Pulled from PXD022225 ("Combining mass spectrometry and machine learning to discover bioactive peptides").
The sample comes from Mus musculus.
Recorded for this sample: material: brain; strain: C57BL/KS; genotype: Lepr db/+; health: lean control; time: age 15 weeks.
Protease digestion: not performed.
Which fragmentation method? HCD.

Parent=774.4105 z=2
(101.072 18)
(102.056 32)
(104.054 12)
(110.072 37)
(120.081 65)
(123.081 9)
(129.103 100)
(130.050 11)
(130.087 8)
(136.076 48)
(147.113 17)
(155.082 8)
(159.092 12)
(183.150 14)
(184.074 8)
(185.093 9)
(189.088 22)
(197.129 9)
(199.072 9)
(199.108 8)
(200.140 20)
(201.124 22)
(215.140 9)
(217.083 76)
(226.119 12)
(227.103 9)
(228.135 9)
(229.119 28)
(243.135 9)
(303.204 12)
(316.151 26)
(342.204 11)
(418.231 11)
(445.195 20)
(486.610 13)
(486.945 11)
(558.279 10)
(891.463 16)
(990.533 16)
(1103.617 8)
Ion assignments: y1 (147.11); y3 (303.20); y4 (418.23); y8 (891.46); y9 (990.53); y10 (1103.62); b2 (217.08); b3 (316.15); b4 (445.20); b5 (558.28); y1-H2O (129.10); y1-NH3 (130.09); b2-H2O (199.07); a2 (189.09); internal-VEL (342.20); imm. Q (101.07); imm. E (102.06); imm. M (104.05)
Proposed sequence: SEVELVQM[Oxidation]VVDGVK
Confidence: confident, 99%
Modified residues: oxidation on M8
Elemental formula: C66H114N16O24S
Matched intensity: 53%
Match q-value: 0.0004
Measured neutral mass: 1546.806 Da